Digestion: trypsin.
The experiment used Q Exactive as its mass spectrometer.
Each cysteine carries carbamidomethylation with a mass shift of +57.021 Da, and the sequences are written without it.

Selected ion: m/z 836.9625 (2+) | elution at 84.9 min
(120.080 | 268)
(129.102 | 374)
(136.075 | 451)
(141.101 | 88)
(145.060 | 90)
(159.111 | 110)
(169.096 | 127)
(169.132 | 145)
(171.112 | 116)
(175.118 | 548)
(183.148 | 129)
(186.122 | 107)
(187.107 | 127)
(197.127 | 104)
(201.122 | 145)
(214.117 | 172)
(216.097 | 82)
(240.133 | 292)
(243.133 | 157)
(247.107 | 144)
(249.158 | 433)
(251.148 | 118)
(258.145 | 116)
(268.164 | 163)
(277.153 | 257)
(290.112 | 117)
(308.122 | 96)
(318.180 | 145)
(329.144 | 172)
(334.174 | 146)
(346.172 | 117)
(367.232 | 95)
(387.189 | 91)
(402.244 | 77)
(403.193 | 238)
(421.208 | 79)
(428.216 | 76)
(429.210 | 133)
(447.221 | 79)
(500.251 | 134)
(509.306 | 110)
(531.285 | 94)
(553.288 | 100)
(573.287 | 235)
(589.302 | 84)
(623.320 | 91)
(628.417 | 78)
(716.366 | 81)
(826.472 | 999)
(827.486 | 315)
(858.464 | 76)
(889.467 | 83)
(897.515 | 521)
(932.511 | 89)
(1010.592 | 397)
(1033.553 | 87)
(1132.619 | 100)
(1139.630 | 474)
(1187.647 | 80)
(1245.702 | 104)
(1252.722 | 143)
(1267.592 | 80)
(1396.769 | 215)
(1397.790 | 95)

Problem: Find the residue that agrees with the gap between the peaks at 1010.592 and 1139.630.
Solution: The step is 129.038; glutamate (E) has residue mass 129.043 and matches it.

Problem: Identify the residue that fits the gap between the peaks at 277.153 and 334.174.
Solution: The peaks are 57.021 apart, matching glycine (G) with residue mass 57.021.

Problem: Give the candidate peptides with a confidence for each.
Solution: LYGSIELAPVVGLADR
Match confidence: confident
Lower-ranked matches: none close

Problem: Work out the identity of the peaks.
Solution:
136.075 Imm-Y
141.101 int. AP-CO
145.060 int. GS
169.096 int. AP
169.132 int. PV-CO
171.112 int. GL
175.118 y1
197.127 int. PV
201.122 int. SI
240.133 int. GSI-H2O
243.133 int. IE
249.158 a2
258.145 int. GSI
268.164 int. APV
277.153 b2
290.112 int. YGS-H2O
308.122 int. YGS
334.174 b3
367.232 int. APVV
403.193 b4-H2O
421.208 b4
531.285 y5
826.472 y8
897.515 y9
1010.592 y10
1139.630 y11
1252.722 y12
1396.769 y14

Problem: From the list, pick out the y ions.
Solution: y1, y5, y8, y9, y10, y11, y12 and y14.

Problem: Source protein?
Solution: ATP phosphoribosyltransferase (hisG, A0A0K2G8S0), residues 142 to 157.